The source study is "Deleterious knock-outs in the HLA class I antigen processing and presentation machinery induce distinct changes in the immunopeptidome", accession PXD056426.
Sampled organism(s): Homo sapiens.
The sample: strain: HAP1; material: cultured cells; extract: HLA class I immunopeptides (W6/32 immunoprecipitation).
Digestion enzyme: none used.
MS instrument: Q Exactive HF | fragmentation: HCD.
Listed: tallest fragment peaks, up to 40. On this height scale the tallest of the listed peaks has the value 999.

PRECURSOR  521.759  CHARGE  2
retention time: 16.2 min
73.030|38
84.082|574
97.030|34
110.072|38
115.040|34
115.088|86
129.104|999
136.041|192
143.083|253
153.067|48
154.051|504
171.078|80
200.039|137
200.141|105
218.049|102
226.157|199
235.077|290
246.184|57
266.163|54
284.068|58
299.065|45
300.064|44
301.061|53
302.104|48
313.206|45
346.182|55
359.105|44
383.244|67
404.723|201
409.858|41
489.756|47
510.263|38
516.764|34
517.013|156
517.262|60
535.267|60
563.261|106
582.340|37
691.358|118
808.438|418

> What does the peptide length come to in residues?
It has 9 residues.

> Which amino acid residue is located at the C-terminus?
Valine, i.e. V.

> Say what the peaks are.
84.082  Imm-K-NH3
110.072  Imm-H
171.078  b2-CH4SO
235.077  b2
246.184  y2
383.244  y3
404.723  y7 2+
489.756  precursor-CH4SO 2+
582.340  y5
808.438  y7

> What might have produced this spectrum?
SM(+15.99)PEQAHKV
Estimated confidence: very high
Other contenders: none in contention

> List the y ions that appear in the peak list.
y2, y3, y5 and y7.

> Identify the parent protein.
Lon protease homolog 2, peroxisomal (LONP2, Q86WA8), residues 281 to 289.

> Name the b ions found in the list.
b2.

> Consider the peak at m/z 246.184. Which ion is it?
Peak at m/z 246.184, assigned y2: the last 2 residues (KV), charge 1+.